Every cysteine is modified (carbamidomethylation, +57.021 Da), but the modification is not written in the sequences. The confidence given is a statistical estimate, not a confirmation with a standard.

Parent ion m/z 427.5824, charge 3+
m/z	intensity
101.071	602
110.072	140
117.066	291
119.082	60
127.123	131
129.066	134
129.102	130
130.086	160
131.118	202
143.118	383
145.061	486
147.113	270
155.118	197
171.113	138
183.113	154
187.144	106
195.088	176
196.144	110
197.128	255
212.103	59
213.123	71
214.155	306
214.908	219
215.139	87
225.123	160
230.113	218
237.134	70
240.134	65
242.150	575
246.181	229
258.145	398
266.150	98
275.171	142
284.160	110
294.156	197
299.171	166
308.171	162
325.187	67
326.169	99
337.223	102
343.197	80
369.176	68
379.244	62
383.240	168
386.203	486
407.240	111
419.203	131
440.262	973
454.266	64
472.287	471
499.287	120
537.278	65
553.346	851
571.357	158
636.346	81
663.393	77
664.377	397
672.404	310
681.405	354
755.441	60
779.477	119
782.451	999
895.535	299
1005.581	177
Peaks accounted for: 782.451 y7; 440.262 y4; 553.346 y5; 101.071 Imm-Q; 242.150 int. LQ; 145.061 b2; 386.203 b4; 258.145 b3; 664.377 y6-NH3; 143.118 int. GL-CO; 681.405 y6; 214.155 int. LQ-CO; 895.535 y8; 117.066 a2; 147.113 y1; 197.128 int. IT-H2O; 246.181 y2; 230.113 int. TQ; 294.156 int. GHV; 1005.581 y9-H2O; 195.088 int. GH; 383.240 y3; 299.171 int. GLQ; 308.171 int. LGH; 130.086 y1-NH3; 110.072 Imm-H; 171.113 int. GL; 129.102 y1-H2O; 499.287 b5; 407.240 int. LGHV; 187.144 int. IT-CO; 215.139 int. IT; 343.197 int. QIT; 237.134 int. HV; 369.176 b4-NH3; 325.187 int. QIT-H2O; 240.134 b3-H2O; 212.103 int. TQ-H2O
Assignment: SGLQITQLGHVK
Probability correct: 99%
Modified residues: none | Monoisotopic mass: 1279.7248 Da | Precursor error: +0.4 ppm | Bonds covered: 10 of 11 | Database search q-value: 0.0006 | Observed mass: 1279.725 Da | Specificity: one end was not made by the enzyme

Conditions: The sample under study is from Nicotiana benthamiana. Formaldehyde-fixed leaves; FANS then FAPS of CoilinA-GFP particles, ultracentrifugation; or TurboID biotin labelling with streptavidin enrichment. SDS-PAGE in-gel digestion, C18 StageTips; nanoLC-MS/MS on Exploris 480 (top20 HCD) or Q Exactive HF (top7). Sample conditions: material: leaf; extract: streptavidin-enriched biotinylated proteins; treatment: biotin labelling; method: Q Exactive HF, top7; pooled peak list. Digestion of the proteins employed trypsin. Fragments with a clear isotope pattern were recalculated as singly charged ions.